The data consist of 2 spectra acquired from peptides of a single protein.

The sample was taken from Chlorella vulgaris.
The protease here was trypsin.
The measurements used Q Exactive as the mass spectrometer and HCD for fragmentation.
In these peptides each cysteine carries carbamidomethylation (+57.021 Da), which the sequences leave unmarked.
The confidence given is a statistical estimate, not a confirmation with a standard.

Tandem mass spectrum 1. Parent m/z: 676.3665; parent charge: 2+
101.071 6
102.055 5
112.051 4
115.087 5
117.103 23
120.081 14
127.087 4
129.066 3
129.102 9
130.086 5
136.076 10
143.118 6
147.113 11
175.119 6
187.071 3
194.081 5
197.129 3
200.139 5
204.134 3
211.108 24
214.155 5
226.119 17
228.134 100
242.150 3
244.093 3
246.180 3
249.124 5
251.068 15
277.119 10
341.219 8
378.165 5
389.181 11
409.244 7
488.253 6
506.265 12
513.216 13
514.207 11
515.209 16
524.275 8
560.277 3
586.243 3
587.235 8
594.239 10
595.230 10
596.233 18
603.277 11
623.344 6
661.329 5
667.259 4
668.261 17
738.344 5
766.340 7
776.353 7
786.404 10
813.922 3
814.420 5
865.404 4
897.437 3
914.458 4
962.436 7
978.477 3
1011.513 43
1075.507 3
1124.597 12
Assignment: VQLPQYVDYVK, 99%
Fragment assignments:
mz,ion
228.134,b2+
1011.513,y8+
211.108,b2-NH3+
226.119,int PQ
506.265,y8++
1124.597,y9+
147.113,y1+
389.181,int PQY
603.277,int PQYVD
786.404,y6+
136.076,Imm-Y
129.102,y1-H2O+
524.275,y4+
341.219,b3+
766.340,int PQYVDY
409.244,y3+
101.071,Imm-Q
488.253,int PQYV
623.344,y5+
130.086,y1-NH3+
200.139,a2+
214.155,int QL-CO
378.165,int YVD
914.458,y7+
246.180,y2+
242.150,int QL
897.437,y7-NH3+

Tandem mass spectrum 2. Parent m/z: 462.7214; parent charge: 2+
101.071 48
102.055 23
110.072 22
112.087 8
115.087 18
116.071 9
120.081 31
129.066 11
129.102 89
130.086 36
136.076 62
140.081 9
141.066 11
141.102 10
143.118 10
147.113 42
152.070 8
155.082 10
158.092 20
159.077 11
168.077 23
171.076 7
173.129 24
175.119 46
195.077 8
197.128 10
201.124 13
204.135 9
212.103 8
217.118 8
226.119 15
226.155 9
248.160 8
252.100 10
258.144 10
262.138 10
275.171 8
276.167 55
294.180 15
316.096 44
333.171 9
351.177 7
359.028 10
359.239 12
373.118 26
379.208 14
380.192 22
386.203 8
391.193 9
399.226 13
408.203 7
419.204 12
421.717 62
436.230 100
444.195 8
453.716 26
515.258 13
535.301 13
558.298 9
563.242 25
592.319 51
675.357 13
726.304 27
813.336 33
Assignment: QGM(ox)GVGGFR, 99%
Fragment assignments:
mz,ion
436.230,y4+
592.319,y6+
101.071,a1+
175.119,y1+
316.096,b3-NH3+
120.081,Imm-F
453.716,prec-H2O++
373.118,b4-NH3+
168.077,b2-H2O+
158.092,a2+
379.208,y3+
535.301,y5+
675.357,y7-CH4SO+
419.204,y4-NH3+
112.087,Imm-R-NH3

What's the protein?
40S ribosomal protein S19 (D9Q98_001270, A0A9D4TZS8).

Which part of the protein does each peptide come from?
VQLPQYVDYVK (31-41), QGMGVGGFR (71-79).

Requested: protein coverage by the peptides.
Residue count: 20 covered of 154 total (13%).